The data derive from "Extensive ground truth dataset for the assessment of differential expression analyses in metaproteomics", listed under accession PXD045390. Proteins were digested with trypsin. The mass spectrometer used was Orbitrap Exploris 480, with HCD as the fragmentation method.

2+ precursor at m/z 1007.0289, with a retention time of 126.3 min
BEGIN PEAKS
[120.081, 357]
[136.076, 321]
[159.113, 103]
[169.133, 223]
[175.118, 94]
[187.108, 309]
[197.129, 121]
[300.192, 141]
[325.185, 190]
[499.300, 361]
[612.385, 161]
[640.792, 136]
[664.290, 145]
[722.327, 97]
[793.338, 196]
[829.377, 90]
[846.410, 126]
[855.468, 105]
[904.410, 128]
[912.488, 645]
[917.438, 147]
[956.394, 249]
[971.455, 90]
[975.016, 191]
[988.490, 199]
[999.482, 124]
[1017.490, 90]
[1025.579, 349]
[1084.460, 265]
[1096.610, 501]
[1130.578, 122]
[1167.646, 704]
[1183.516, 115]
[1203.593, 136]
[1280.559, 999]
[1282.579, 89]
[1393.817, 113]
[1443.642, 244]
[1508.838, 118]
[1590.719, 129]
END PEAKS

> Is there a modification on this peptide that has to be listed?
No, nothing to report.

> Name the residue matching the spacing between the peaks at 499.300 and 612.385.
The distance between the peaks is 113.085, which fits the residue mass of leucine or isoleucine (L/I), 113.084.

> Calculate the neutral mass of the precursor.
Take the m/z, subtract 1.00728, multiply what remains by 2, and you get 2012.043 Da.

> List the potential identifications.
* AGNDFDLLAALGQDLPGAVR, very strong, 99%

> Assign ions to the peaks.
175.118 [y1] | 499.300 [y5] | 612.385 [y6] | 855.468 [y8] | 912.488 [y9] | 1025.579 [y10] | 1096.610 [y11] | 1167.646 [y12] | 1393.817 [y14] | 1508.838 [y15] | 846.410 [b8] | 917.438 [b9] | 829.377 [b8-NH3] | 971.455 [b10-NH3] | 325.185 [PGAV internal] | 120.081 [immonium F]
Probable co-eluting peptide: SVLPVFEETNSILFYPVQYEGEESSR (3+, m/z 1007.15): 187.108 [b2] | 300.192 [b3] | 664.290 [y6] | 793.338 [y7] | 956.394 [y8] | 1084.460 [y9] | 1183.516 [y10] | 1203.593 [b11] | 1443.642 [y12]